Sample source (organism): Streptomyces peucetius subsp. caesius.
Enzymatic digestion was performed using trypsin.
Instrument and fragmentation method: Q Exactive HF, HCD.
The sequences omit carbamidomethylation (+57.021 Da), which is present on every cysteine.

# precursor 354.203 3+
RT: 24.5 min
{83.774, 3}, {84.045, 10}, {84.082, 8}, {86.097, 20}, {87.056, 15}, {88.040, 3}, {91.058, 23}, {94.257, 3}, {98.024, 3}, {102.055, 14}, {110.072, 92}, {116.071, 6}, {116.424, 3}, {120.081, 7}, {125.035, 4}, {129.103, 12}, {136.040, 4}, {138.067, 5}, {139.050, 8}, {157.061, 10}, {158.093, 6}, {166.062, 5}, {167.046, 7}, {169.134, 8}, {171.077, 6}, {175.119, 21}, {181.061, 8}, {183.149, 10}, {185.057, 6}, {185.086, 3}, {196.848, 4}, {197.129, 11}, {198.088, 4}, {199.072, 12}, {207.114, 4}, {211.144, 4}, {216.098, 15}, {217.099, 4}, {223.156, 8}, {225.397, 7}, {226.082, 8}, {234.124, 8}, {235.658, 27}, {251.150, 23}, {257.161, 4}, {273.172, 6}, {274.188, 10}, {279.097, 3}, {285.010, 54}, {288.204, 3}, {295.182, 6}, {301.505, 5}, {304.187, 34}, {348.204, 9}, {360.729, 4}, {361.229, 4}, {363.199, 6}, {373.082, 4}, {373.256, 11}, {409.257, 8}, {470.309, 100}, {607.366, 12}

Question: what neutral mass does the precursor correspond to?
Take the m/z, subtract 1.00728, multiply what remains by 3, and you get 1059.587 Da.

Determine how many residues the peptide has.
9 residues long.

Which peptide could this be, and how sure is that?
- NEPLHPVVR [99%]

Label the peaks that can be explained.
- 84.045: imm E-H2O
- 86.097: imm L/I
- 87.056: a1
- 102.055: imm E
- 110.072: imm H
- 158.093: y1-NH3
- 169.134: int(PV-CO)
- 175.119: y1
- 183.149: int(PL-CO)
- 197.129: int(PV)
- 211.144: int(PL)
- 216.098: a2
- 217.099: a2 M+1
- 223.156: int(LH-CO)
- 226.082: b2-H2O
- 235.658: y4^2+
- 251.150: int(LH)
- 257.161: y2-NH3
- 273.172: y7^3+
- 274.188: y2
- 304.187: y5^2+
- 348.204: int(PLH)
- 360.729: y6^2+
- 373.256: y3
- 409.257: y7^2+
- 470.309: y4
- 607.366: y5